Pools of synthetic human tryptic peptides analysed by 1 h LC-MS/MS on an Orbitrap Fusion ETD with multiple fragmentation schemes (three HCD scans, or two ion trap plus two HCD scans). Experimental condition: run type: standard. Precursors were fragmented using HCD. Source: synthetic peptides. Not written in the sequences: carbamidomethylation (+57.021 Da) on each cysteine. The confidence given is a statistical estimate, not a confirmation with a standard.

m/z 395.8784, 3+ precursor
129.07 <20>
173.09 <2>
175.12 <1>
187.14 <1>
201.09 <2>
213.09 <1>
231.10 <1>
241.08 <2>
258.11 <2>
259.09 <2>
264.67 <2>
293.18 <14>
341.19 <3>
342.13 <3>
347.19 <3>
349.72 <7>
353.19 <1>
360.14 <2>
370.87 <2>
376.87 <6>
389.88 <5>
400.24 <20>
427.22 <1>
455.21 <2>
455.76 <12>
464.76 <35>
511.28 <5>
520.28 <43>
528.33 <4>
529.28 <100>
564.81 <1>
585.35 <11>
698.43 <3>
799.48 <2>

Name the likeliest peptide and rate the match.
- GAEETLGPQKR (99%)

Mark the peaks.
129.07 b2 | 173.09 internal-AE-CO | 175.12 y1 | 201.09 internal-AE | 213.09 internal-ET-H2O | 231.10 internal-ET | 241.08 internal-EE-H2O | 258.11 b3 | 259.09 internal-EE | 264.67 y4^2+ | 293.18 y5^2+ | 342.13 internal-EET-H2O | 349.72 y6^2+ | 353.19 y9^3+ | 360.14 internal-EET | 376.87 y10^3+ | 389.88 parent-H2O^3+ | 400.24 y7^2+ | 455.76 y8-H2O^2+ | 464.76 y8^2+ | 520.28 y9-H2O^2+ | 528.33 y4 | 529.28 y9^2+ | 564.81 y10^2+ | 585.35 y5 | 698.43 y6 | 799.48 y7